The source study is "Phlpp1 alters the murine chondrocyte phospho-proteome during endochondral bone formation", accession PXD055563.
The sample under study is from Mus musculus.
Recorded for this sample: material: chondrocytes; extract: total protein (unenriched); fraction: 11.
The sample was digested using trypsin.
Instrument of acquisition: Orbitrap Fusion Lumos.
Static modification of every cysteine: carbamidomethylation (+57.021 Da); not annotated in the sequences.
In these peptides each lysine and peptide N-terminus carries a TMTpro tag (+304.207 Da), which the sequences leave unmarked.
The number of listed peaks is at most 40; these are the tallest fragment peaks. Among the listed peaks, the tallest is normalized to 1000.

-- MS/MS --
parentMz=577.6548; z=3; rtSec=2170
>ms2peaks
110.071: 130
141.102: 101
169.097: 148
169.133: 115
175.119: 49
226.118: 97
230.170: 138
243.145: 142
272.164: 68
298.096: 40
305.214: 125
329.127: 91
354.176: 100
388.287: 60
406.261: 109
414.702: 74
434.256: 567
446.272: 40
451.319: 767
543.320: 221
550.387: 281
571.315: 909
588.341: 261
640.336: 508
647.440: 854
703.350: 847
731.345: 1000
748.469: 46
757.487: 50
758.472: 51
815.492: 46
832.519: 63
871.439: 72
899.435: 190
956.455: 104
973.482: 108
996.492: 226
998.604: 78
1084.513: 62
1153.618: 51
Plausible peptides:
* EHCPAGQPVK: 0.99
PTMs: only the fixed ones
Theoretical neutral mass: 1729.9431 Da
Backbone bonds with an ion: 9 of 9
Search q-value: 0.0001
Protein match: Pre-mRNA-processing-splicing factor 8 (Prpf8, Q99PV0)
Neutral mass: 1729.943 Da
Fragment ions: 110.071 [immonium H], 141.102 [int(PA-CO)], 169.097 [int(PA)], 226.118 [int(QP)], 298.096 [int(HC)], 305.214 [cleaved tag], 329.127 [int(CPA)], 354.176 [int(PAGQ)], 406.261 [a1], 414.702 [b4^2], 434.256 [b1], 451.319 [y1], 543.320 [a2], 550.387 [y2], 571.315 [b2], 647.440 [y3], 703.350 [a3], 731.345 [b3], 757.487 [y4-H2O], 758.472 [y4-NH3], 815.492 [y5-NH3], 832.519 [y5], 871.439 [a5], 899.435 [b5], 956.455 [b6], 1084.513 [b7]